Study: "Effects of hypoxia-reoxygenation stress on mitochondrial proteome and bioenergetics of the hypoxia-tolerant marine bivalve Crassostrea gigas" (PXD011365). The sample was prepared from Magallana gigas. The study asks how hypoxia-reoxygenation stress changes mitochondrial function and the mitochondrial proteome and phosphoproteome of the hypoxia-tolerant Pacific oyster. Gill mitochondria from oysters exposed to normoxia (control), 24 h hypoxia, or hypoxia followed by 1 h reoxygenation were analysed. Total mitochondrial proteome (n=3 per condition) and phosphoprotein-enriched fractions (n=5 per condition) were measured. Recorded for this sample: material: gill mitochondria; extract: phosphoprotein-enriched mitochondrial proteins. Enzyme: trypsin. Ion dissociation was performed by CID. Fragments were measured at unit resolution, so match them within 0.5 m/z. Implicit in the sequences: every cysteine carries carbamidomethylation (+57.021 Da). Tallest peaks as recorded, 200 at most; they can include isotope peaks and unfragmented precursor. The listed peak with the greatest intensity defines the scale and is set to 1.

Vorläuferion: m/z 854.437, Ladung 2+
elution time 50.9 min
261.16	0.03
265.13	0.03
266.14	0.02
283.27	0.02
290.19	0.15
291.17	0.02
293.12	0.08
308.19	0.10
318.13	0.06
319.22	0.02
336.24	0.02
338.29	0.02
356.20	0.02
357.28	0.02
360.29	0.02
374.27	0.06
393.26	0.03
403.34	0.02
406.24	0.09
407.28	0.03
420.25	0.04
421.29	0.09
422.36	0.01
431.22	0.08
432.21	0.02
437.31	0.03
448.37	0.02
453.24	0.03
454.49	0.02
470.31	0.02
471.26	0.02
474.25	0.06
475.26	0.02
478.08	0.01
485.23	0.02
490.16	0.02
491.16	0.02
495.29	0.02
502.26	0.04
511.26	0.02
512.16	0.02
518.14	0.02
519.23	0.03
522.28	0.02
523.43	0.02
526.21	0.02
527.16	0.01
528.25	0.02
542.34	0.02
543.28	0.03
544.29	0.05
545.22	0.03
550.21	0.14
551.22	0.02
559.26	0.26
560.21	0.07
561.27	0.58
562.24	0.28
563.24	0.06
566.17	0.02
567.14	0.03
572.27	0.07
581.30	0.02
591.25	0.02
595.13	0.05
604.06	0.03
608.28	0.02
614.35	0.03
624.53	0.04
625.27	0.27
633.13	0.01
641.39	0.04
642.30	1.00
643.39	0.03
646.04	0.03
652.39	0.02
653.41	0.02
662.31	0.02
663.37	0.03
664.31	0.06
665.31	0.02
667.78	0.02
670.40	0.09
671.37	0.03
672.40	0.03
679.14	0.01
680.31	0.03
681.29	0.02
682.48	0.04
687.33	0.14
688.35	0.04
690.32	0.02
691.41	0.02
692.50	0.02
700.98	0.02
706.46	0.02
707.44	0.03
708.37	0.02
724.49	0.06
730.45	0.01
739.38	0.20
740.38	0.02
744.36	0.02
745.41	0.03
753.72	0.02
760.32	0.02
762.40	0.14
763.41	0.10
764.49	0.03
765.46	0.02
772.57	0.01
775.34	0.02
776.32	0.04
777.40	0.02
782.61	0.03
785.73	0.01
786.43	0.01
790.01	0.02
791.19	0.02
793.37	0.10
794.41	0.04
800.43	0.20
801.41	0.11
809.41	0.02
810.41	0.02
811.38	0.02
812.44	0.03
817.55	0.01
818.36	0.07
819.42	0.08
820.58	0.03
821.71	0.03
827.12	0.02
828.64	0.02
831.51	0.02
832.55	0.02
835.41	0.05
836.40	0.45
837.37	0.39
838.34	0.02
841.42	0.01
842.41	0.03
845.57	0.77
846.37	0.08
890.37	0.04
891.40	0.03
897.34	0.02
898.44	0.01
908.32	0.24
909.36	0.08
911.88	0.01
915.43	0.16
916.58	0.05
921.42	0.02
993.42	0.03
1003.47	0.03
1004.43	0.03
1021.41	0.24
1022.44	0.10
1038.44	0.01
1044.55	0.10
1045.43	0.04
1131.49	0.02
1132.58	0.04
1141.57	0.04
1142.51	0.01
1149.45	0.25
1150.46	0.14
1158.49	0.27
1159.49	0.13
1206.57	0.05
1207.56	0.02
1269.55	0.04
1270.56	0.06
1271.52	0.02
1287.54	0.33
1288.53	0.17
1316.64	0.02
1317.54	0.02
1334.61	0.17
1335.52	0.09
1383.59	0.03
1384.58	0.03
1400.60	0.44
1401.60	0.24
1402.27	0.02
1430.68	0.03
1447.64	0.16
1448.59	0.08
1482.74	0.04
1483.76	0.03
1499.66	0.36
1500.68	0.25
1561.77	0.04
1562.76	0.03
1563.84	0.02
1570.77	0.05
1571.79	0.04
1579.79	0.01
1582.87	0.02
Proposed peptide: HAVIENEDIQGQINK
Confidence: firm
Chemical formula: C72H118N22O26; Calculated mass: 1706.8588 Da; Backbone bonds with an ion: 14 of 14; Neutral mass: 1706.859 Da; Residues whose order the peaks leave open: none
Marked peaks: y2 at 261.16; y3 at 374.27; y4 at 502.26; y5 at 559.26; y6 at 687.33; y7 at 800.43; y8 at 915.43; y9 at 1044.55; y10 at 1158.49; y11 at 1287.54; y12 at 1400.60; y13 at 1499.66; y14 at 1570.77; b3 at 308.19; b4 at 421.29; b5 at 550.21; b6 at 664.31; b7 at 793.37; b8 at 908.32; b9 at 1021.41; b10 at 1149.45; b11 at 1206.57; b12 at 1334.61; b13 at 1447.64; b14 at 1561.77; y3-H2O at 356.20; y4-NH3 at 485.23; y11-H2O at 1269.55; y11-NH3 at 1270.56; y12-NH3 at 1383.59; b3-H2O at 290.19; b7-NH3 at 776.32; b8-H2O at 890.37; b9-H2O at 1003.47; b9-NH3 at 1004.43; b12-NH3 at 1317.54; b13-NH3 at 1430.68; a4 at 393.26; a5 at 522.28; a9 at 993.42; precursor-H2O(2+) at 845.57; b4 M+1 at 422.36; b5 M+1 at 551.22; y5 M+1 at 560.21; b6 M+1 at 665.31; y6 M+1 at 688.35; b7-NH3 M+1 at 777.40; b7 M+1 at 794.41; y7 M+1 at 801.41; b8 M+1 at 909.36; y8 M+1 at 916.58; b9 M+1 at 1022.44; y9 M+1 at 1045.43; b10 M+1 at 1150.46; y10 M+1 at 1159.49; b11 M+1 at 1207.56; y11-NH3 M+1 at 1271.52; y11 M+1 at 1288.53; b12 M+1 at 1335.52; y12-NH3 M+1 at 1384.58; y12 M+1 at 1401.60; b13 M+1 at 1448.59; y13 M+1 at 1500.68; b14 M+1 at 1562.76; y14 M+1 at 1571.79